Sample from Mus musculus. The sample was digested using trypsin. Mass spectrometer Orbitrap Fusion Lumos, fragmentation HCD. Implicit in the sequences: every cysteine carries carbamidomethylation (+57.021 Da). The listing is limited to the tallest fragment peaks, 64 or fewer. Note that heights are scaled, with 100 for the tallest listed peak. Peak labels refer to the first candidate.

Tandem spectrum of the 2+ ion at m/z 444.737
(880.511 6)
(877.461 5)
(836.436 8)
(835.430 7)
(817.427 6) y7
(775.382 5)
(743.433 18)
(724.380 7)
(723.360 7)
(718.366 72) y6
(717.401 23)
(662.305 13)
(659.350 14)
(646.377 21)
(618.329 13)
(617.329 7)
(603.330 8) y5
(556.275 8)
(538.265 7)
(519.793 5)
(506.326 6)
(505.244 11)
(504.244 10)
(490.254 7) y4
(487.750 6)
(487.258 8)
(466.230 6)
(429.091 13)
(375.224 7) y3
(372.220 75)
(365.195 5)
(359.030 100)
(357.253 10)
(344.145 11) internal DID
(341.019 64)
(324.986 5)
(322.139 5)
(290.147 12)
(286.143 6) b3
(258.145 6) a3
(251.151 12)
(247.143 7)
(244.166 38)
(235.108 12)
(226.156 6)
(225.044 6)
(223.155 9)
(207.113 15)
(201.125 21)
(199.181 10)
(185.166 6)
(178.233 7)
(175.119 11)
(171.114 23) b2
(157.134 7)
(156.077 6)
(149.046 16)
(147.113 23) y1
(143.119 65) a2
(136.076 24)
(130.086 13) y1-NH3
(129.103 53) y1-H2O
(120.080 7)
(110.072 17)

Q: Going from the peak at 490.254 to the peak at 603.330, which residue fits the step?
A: The separation is 113.076, consistent with leucine or isoleucine (L/I) at residue mass 113.084.

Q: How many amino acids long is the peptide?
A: Its length is 8 residues.

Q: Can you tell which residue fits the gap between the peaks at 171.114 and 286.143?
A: Gap: 115.029 | Match: aspartate (D) | Residue mass: 115.027

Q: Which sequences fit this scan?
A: AVDIDVEK, 99%

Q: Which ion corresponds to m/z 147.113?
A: Ion y1 is the peak at m/z 147.113: the last residue (K), charge 1+.

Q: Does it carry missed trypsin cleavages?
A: Missed sites: 0.

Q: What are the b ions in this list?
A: b2 and b3.

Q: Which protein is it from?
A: Phosphatidylinositol 4-phosphate 3-kinase C2 domain-containing subunit alpha (Pik3c2a, Q61194), residues 87 to 94.